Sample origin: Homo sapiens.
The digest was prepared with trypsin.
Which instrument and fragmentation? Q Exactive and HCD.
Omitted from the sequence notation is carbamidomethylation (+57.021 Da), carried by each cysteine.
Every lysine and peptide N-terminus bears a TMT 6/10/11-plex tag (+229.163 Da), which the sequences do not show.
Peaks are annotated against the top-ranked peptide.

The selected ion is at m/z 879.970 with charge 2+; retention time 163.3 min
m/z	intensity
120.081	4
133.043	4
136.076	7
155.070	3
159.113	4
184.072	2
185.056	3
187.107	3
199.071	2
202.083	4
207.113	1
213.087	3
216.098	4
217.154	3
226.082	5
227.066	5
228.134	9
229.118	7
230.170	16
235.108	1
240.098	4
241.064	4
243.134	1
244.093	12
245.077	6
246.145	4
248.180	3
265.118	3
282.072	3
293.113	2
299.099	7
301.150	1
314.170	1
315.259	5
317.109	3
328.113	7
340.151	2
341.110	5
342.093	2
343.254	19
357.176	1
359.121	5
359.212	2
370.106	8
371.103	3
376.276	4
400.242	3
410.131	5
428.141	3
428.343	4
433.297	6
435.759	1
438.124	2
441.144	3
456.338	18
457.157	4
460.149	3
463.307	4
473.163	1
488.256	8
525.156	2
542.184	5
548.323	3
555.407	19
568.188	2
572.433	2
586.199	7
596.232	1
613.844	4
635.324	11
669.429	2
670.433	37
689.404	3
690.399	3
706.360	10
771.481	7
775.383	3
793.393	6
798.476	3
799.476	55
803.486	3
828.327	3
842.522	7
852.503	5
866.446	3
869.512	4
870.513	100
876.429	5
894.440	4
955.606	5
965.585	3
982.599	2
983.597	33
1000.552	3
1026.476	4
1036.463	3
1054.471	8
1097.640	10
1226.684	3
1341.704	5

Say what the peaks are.
| m/z | ion |
|---|---|
| 217.154 | y2 |
| 343.254 | b1 |
| 456.338 | b2 |
| 555.407 | b3 |
| 670.433 | b4 |
| 799.476 | b5 |
| 870.513 | b6 |
| 983.597 | b7 |
| 1097.640 | b8 |
| 1226.684 | b9 |
| 1341.704 | b10 |
| 852.503 | b6-H2O |
| 965.585 | b7-H2O |
| 315.259 | a1 |
| 428.343 | a2 |
| 771.481 | a5 |
| 842.522 | a6 |
| 955.606 | a7 |
| 159.113 | int SV-CO |
| 184.072 | int NS-H2O |
| 187.107 | int SV |
| 202.083 | int NS |
| 216.098 | int NE-CO |
| 226.082 | int NE-H2O |
| 227.066 | int DE-H2O |
| 228.134 | int IN |
| 244.093 | int NE |
| 245.077 | int DE |
| 299.099 | int DNS-H2O |
| 301.150 | int NSV |
| 314.170 | int EAI |
| 317.109 | int DNS |
| 341.110 | int NED-H2O |
| 357.176 | int INE |
| 359.121 | int NED |
| 473.163 | int NEDN |
| 230.170 | tag ion |

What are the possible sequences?
  LIVDEAINEDNSVV, 99%

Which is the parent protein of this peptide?
Transitional endoplasmic reticulum ATPase (VCP, P55072), residues 26 to 39.

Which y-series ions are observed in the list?
y2.

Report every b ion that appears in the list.
b1, b2, b3, b4, b5, b6, b7, b8, b9 and b10.

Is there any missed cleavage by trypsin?
No, none.